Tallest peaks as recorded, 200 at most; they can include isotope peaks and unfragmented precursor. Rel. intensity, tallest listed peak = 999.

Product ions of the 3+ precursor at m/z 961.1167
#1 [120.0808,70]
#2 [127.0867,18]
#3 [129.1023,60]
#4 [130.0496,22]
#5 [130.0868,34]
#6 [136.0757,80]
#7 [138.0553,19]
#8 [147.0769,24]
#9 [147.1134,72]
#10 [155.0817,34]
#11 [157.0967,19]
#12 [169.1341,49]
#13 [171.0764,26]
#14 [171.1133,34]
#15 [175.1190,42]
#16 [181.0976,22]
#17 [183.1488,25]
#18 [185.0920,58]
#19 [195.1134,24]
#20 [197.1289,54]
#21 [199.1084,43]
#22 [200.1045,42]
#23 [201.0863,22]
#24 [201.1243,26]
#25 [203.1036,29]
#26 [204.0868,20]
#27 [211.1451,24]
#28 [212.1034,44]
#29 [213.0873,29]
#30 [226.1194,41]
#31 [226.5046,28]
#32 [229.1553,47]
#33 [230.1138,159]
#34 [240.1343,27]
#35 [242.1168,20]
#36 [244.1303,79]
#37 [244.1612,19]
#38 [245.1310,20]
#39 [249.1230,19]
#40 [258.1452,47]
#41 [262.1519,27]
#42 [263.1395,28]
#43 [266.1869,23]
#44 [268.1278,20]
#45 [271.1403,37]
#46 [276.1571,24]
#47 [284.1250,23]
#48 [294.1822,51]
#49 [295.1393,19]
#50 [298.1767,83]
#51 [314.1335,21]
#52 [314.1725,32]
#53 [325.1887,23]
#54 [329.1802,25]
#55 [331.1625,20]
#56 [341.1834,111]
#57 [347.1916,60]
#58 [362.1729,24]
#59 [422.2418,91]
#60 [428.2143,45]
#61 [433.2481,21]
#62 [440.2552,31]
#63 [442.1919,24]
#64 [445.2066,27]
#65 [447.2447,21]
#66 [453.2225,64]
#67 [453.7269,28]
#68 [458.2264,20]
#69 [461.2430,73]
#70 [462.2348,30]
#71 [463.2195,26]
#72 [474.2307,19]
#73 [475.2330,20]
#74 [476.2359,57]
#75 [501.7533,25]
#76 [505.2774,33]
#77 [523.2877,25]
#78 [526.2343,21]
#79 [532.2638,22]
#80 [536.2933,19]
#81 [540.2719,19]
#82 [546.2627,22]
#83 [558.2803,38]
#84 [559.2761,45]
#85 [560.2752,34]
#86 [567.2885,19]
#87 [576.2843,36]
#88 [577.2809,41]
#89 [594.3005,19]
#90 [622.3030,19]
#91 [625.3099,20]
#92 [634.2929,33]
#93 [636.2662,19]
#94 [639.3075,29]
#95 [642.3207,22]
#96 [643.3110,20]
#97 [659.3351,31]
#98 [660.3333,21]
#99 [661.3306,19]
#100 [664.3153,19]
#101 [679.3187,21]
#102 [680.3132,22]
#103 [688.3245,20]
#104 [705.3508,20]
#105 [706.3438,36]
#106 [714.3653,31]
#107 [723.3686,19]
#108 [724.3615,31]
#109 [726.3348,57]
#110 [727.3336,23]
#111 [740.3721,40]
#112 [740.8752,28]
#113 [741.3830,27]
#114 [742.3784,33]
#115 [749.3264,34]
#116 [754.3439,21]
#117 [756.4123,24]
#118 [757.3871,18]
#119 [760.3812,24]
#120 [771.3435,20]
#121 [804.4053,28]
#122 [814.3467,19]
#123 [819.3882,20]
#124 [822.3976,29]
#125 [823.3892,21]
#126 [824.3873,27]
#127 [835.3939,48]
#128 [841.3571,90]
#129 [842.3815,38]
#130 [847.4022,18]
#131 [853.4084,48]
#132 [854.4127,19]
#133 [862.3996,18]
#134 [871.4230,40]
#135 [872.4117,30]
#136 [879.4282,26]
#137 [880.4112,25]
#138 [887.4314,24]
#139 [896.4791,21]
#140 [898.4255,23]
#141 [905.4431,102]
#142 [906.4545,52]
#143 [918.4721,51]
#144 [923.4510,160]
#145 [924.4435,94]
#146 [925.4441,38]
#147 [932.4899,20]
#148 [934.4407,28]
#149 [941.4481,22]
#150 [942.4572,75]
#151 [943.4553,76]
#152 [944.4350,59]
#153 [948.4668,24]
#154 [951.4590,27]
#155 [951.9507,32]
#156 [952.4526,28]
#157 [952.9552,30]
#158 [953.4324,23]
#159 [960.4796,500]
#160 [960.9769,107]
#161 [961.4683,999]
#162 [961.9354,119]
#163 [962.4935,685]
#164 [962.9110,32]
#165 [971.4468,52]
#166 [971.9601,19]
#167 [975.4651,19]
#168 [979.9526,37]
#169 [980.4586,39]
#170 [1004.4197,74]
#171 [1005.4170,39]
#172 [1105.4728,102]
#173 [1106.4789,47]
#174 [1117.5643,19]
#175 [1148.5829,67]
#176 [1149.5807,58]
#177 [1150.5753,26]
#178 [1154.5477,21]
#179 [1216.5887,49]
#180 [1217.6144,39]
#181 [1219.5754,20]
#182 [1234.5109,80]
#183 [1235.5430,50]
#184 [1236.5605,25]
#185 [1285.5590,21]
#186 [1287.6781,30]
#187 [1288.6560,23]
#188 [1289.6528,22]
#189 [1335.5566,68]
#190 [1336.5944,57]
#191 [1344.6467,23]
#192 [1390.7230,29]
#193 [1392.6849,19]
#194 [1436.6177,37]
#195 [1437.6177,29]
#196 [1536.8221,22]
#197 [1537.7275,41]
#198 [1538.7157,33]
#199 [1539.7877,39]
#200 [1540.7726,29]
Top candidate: TPVYPTYTPPVQTTTETYDSYEAEK
Confidence: firm
Competing matches: -
Molecular formula: C130H189N27O47 | Mass error: +1.9 ppm | Bond coverage: 19 of 24 | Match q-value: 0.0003 | Stretches of unproven order: T1-P2, P5-T6, V11-T13
Ions assigned: y1-H2O (129.1023), y1-NH3 (130.0868), Imm-Y (136.0757), y1 (147.1134), a2 (171.1133), b2-H2O (181.0976), b2 (199.1084), y2-H2O (258.1452), y2 (276.1571), int(PPV) (294.1822), b3 (298.1767), int(PVQ) (325.1887), y3-H2O (329.1802), int(QTT) (331.1625), y3 (347.1916), int(YPT) (362.1729), int(PPVQ) (422.2418), a4 (433.2481), y4-H2O (458.2264), b4 (461.2430), int(PTYT) (463.2195), y4 (476.2359), int(PPVQT) (523.2877), b5-H2O (540.2719), int(PTYTP) (560.2752), y5 (639.3075), b6 (659.3351), b6 iso1 (660.3333), y6 (726.3348), y6 iso1 (727.3336), b7-H2O (804.4053), b7 (822.3976), y7 (841.3571), b8-H2O (905.4431), b8-H2O iso1 (906.4545), b8 (923.4510), y17-NH3²⁺ (971.4468), y17²⁺ (979.9526), y17²⁺ iso1 (980.4586), y8 (1004.4197), y8 iso1 (1005.4170), y9 (1105.4728), y9 iso1 (1106.4789), b10 (1117.5643), y10 (1234.5109), y11 (1335.5566), y12 (1436.6177), y12 iso1 (1437.6177)

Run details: The analysed material came from Sporothrix sp. Enzyme used for proteolysis: trypsin. Instrument = Orbitrap Exploris 480; fragmentation = HCD.